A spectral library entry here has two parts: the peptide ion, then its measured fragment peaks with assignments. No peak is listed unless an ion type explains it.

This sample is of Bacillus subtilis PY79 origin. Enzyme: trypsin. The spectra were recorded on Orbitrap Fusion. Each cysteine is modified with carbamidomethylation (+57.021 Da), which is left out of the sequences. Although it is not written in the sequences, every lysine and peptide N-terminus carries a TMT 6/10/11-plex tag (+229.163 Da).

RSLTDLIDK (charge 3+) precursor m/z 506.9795
230.170 (34.8) whole tag;
376.276 (46.6) y(1);
445.307 (3.2) a(2);
456.277 (3.0) b(2)-17;
491.304 (29.5) y(2);
569.362 (3.2) b(3)-17;
604.388 (13.4) y(3);
717.472 (10.0) y(4);
785.438 (15.0) b(5)-17;
802.463 (100.0) b(5);
898.521 (4.3) b(6)-17;
915.547 (16.5) b(6);
1028.634 (5.5) b(7);
1143.658 (13.4) b(8)
ID confidence: 98%

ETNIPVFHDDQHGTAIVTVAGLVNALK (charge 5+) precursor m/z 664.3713
110.072 (10.5) immonium H;
120.081 (12.3) immonium F;
201.124 (7.7) internal VT;
230.171 (25.4) whole tag;
376.277 (58.9) y(1);
489.361 (35.8) y(2);
560.399 (15.4) y(3);
574.302 (13.8) b(3);
607.633 (5.1) b(14)^3;
631.311 (10.3) b(15)^3;
659.392 (5.6) a(4);
674.442 (27.0) y(4);
687.390 (24.1) b(4);
883.511 (8.8) b(6);
1662.812 (5.5) b(12);
1663.812 (9.7) b(12) 13C;
1802.870 (19.6) b(14)-18;
1873.905 (13.5) b(15)-18;
2005.000 (24.4) b(16);
2104.069 (10.7) b(17);
2188.111 (100.0) b(18)-17
ID confidence: 99%

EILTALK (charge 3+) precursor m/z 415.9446
145.097 (6.1) internal TA-28;
173.092 (2.1) internal TA;
230.170 (73.3) whole tag;
331.218 (19.1) a(1);
359.214 (79.7) b(1);
359.253 (2.4) y(1)-17;
376.277 (98.7) y(1);
454.293 (2.0) b(2)-18;
472.298 (100.0) b(2);
489.361 (54.0) y(2);
557.388 (9.6) a(3);
560.398 (24.7) y(3);
585.383 (47.5) b(3);
658.436 (4.6) a(4);
661.447 (8.9) y(4);
668.420 (42.2) b(4)-18;
686.431 (24.4) b(4);
729.472 (2.0) a(5);
739.458 (4.5) b(5)-18;
757.468 (4.1) b(5)
ID confidence: 99%

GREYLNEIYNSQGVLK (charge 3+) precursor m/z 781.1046
101.071 (5.3) immonium Q;
136.076 (21.3) immonium Y;
230.170 (46.8) whole tag;
376.276 (42.0) y(1);
489.361 (32.6) y(2);
555.310 (4.8) b(3)-17;
588.430 (7.0) y(3);
645.451 (26.7) y(4);
718.373 (9.0) b(4)-17;
756.483 (5.5) y(5)-17;
773.510 (3.6) y(5);
820.488 (8.6) a(5);
831.459 (7.1) b(5)-17;
848.482 (3.8) b(5);
860.541 (6.6) y(6);
934.532 (5.7) a(6);
945.500 (10.4) b(6)-17;
962.526 (25.4) b(6);
974.583 (3.9) y(7);
1063.575 (73.7) a(7);
1074.545 (9.5) b(7)-17;
1091.569 (100.0) b(7);
1137.646 (4.7) y(8);
1204.653 (27.5) b(8);
1339.723 (13.9) a(9);
1367.719 (11.1) b(9);
1481.759 (13.8) b(10);
1568.789 (8.3) b(11)
ID confidence: 99%

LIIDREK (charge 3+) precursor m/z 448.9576
230.171 (98.4) whole tag;
315.260 (21.7) a(1);
343.255 (50.1) b(1);
376.277 (51.2) y(1);
428.345 (8.2) a(2);
456.340 (59.1) b(2);
487.309 (10.2) y(2)-18;
505.320 (29.2) y(2);
569.424 (16.0) b(3);
644.394 (20.5) y(3)-17;
661.421 (47.8) y(3);
684.451 (31.2) b(4);
759.423 (21.5) y(4)-17;
823.526 (5.1) b(5)-17;
840.552 (9.1) b(5);
872.506 (10.1) y(5)-17;
889.531 (9.1) y(5);
1002.615 (19.5) y(6);
1344.864 (100.0) parent
ID confidence: 99%

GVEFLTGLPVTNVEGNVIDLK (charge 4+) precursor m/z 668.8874
120.081 (12.8) immonium F;
169.134 (13.7) internal PV-28;
197.129 (12.5) internal PV;
201.124 (4.5) internal VT;
216.099 (7.8) internal TN;
229.119 (4.8) internal VE;
230.171 (18.7) whole tag;
280.167 (6.3) internal PVT-18;
298.177 (8.0) internal PVT;
315.167 (5.0) internal VTN;
376.277 (44.2) y(1);
386.262 (7.8) b(2);
400.184 (3.3) internal NVEG;
412.221 (13.7) internal PVTN;
489.362 (58.1) y(2);
511.290 (13.3) internal PVTNV;
515.304 (39.5) b(3);
604.389 (75.6) y(3);
634.379 (9.8) a(4);
640.333 (5.4) internal PVTNVE;
644.363 (4.2) b(4)-18;
662.374 (86.0) b(4);
717.473 (52.8) y(4);
747.463 (6.6) a(5);
775.458 (36.7) b(5);
816.542 (7.7) y(5);
858.495 (28.6) b(6)-18;
876.506 (26.0) b(6);
915.516 (33.7) b(7)-18;
933.527 (100.0) b(7);
987.606 (15.7) y(7);
1018.616 (15.7) a(8);
1028.599 (4.2) b(8)-18;
1046.611 (50.9) b(8);
1116.648 (16.1) y(8);
1215.720 (3.6) y(9);
1242.731 (3.7) b(10);
1430.810 (3.7) y(11);
1556.889 (3.4) b(13)
ID confidence: 99%